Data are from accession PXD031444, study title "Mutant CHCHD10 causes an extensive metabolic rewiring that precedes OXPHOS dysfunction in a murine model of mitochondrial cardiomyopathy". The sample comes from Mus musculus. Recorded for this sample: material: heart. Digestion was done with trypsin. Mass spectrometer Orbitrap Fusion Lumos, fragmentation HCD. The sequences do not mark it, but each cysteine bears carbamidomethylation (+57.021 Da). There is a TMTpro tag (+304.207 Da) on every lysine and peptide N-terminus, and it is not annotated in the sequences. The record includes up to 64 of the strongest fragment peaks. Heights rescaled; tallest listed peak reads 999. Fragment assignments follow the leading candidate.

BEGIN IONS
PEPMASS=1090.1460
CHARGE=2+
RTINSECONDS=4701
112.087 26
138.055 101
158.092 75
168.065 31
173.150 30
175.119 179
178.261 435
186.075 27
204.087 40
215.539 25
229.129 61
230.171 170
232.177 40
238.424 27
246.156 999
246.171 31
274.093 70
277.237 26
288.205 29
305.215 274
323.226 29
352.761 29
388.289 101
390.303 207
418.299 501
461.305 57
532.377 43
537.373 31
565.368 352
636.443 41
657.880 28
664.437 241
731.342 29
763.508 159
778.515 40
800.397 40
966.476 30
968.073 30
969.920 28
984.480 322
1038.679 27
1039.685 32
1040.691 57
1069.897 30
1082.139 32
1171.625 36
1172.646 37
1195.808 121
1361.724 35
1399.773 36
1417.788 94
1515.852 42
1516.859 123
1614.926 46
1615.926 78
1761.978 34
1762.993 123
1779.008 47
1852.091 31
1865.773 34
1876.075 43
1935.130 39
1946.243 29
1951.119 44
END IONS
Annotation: R-17 immonium 112.087 | y(1)-17 158.092 | y(1) 175.119 | y(2)-17 229.129 | y(2) 246.156 | cleaved tag 305.215 | a(1) 390.303 | b(1) 418.299 | int. VK 532.377 | a(2) 537.373 | b(2) 565.368 | a(3) 636.443 | b(3) 664.437 | b(4) 763.508 | int. FVVK 778.515 | y(6) 800.397 | y(8)-18 966.476 | y(8) 984.480 | b(5) 1195.808 | y(10) 1515.852 | y(11) 1614.926 | y(11) isotope 1615.926 | y(12) 1761.978
Candidate: LFVVKPSLYYDAR - 99%
Modified residues: only the fixed ones; Molecular formula: C92[13C]14H165N19[15N]4O25; Monoisotopic mass: 2178.2698 Da; Precursor error: +3.5 ppm; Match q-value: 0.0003; Protein match: NADH dehydrogenase [ubiquinone] 1 beta subcomplex subunit 5, mitochondrial (Ndufb5, Q9CQH3); Position in protein: 54-66; Protein's organism: Mus musculus; Observed mass: 2178.277 Da